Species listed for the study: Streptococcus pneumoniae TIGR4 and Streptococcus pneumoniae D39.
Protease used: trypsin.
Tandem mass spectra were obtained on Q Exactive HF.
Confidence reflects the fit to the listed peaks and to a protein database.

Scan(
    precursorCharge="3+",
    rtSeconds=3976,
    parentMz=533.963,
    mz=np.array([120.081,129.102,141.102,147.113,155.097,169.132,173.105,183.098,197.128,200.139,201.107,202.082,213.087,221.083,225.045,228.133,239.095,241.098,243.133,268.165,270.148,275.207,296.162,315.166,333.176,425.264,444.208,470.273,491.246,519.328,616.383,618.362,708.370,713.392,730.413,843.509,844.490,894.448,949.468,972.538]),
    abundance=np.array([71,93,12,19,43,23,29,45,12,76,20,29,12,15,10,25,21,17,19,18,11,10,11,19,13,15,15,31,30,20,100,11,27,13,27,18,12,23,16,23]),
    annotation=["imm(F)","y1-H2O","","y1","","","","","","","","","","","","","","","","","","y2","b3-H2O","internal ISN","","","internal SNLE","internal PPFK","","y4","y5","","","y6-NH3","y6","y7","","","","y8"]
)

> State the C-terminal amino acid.
That is lysine (K).

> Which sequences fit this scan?
EAISNLELNPPFKK
Conf.: secure, 98%